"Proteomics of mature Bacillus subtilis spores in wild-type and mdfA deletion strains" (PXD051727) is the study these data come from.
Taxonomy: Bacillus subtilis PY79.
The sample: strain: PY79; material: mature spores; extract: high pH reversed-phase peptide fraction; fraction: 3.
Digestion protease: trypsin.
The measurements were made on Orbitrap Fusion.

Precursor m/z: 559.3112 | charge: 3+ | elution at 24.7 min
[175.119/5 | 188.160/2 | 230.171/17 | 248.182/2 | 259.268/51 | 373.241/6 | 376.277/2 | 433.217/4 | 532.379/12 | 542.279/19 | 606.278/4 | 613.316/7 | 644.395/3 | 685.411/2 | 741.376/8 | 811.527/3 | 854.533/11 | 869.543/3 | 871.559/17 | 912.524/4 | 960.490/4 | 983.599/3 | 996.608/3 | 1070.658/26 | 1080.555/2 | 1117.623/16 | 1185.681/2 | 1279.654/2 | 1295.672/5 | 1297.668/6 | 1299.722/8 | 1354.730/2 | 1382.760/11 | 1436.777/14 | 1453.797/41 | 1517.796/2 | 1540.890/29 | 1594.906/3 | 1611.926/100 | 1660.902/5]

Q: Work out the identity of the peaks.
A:
175.12 y_1
230.17 whole tag
532.38 y_2
542.28 b_3-CH4SO
606.28 b_3
613.32 b_4-CH4SO
644.40 y_3-NH3
741.38 b_5-CH4SO
854.53 y_5-NH3
871.56 y_5
1070.66 y_7
1080.56 b_8-CH4SO
1185.68 y_8
1299.72 y_9

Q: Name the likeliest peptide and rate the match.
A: [+229.1629]-M[+15.9949]NDAQPLEK[+229.1629]R (99%)

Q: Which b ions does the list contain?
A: b3.

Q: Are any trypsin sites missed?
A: Cleavage did not occur after K9; the total is 1.

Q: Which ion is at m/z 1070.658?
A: That's y_7 at m/z 1070.658, in other words the last 7 residues (AQPLEKR), charge 1+.

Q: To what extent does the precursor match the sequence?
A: The error is -0.7 ppm, given a calculated m/z of 559.3116.